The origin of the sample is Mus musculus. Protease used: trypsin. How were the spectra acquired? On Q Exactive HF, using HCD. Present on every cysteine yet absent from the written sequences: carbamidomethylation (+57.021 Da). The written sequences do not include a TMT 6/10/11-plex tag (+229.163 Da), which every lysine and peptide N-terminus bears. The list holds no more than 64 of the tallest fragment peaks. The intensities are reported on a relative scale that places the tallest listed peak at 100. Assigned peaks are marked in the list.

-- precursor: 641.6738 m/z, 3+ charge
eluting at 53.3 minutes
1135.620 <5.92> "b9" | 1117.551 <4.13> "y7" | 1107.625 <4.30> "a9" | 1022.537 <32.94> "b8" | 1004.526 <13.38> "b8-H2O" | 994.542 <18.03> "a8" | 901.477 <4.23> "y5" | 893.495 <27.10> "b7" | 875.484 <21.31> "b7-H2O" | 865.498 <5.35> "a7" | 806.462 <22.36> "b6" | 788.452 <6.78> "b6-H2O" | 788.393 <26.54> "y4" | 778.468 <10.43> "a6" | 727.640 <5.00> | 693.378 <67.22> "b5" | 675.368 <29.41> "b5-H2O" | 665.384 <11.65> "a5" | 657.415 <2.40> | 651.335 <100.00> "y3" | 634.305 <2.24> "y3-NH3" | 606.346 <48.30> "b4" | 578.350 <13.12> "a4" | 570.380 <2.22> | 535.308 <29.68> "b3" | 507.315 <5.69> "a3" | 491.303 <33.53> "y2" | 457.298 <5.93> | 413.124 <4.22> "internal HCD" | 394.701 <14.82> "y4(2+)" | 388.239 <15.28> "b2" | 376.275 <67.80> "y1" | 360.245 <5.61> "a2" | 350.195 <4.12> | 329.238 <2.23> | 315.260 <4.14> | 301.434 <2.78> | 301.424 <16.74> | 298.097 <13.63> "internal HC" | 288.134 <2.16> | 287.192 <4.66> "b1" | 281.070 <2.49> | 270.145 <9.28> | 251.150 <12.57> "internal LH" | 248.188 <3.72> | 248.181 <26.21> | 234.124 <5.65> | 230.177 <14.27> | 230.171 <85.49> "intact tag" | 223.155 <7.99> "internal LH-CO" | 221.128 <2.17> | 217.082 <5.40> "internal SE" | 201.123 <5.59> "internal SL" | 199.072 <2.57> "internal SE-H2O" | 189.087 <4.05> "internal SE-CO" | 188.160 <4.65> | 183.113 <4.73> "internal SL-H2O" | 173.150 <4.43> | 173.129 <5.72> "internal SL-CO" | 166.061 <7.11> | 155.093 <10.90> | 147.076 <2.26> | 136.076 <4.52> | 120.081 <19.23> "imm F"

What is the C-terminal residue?
Lysine, K.

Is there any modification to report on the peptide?
No reportable modification.

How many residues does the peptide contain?
13 residues long.

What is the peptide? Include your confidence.
  GTFASLSELHCDK (confidence 99%)

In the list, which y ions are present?
y1, y2, y3, y4, y5 and y7.